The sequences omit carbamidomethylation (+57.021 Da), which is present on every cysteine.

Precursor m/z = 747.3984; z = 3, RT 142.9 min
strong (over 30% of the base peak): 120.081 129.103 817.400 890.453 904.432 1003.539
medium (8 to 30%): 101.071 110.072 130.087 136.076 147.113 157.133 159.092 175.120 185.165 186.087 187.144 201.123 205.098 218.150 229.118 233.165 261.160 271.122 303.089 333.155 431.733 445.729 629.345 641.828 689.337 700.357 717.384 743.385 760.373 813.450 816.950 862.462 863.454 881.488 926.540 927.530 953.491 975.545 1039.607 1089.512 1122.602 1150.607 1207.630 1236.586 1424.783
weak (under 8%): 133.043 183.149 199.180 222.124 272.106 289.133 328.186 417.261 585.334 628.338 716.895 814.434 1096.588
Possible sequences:
1. CKPISMVGAEQLLLDTHSLK (good, 90%)
PTMs: only the fixed ones
Formula: C97H166N26O30S2
Precursor mass error: +1.3 ppm
Share of listed intensity explained: 21%
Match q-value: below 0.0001
Taxon: Homo sapiens
Annotated peaks: 101.071 [Q immonium], 110.072 [H immonium], 129.103 [y1-H2O], 130.087 [y1-NH3], 133.043 [a1], 147.113 [y1], 271.122 [b2-H2O], 272.106 [b2-NH3], 289.133 [b2], 585.334 [y5], 700.357 [y6], 813.450 [y7], 862.462 [y16-H2O²⁺], 926.540 [y8], 1039.607 [y9], 1424.783 [y13]

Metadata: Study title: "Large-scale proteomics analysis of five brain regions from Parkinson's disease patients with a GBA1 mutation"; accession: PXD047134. The analysed material came from Homo sapiens. Sample details: material: brain tissue; clinical group: idiopathic Parkinson's disease. The digest was prepared with trypsin. The mass spectrometer used was Q Exactive HF, with HCD as the fragmentation method.